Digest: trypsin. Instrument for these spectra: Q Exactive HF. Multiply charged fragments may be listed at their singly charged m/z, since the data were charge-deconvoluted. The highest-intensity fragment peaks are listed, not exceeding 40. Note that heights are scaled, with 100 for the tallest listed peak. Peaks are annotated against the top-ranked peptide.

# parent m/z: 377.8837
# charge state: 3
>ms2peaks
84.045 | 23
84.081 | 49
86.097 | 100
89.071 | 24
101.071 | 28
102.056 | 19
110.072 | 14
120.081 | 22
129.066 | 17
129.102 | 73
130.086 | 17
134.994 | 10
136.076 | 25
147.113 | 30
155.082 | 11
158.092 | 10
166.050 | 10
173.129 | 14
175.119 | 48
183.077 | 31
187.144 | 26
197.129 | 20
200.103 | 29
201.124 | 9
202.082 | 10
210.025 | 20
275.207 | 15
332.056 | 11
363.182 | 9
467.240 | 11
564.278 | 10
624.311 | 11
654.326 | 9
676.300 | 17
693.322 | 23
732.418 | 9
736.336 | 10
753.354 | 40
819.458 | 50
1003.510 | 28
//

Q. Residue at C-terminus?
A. K, lysine.

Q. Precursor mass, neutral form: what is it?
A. 1130.629 Da, i.e. (m/z − 1.00728) × 3.

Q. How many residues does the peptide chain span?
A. 10 residues in total.

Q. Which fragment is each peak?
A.
y1 +K	147.113
y2 +K	275.207
y6	732.418
y7 +S	819.458
b2 +AQ	200.103
y1-H2O	129.102
y1-NH3	130.086
b2-NH3	183.077
Imm-E-H2O	84.045
Imm-K-NH3	84.081
Imm-L/I	86.097
Imm-Q	101.071
Imm-E	102.056

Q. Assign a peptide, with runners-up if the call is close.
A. AQISNETIKK
Confidence in the match: very strong, 99%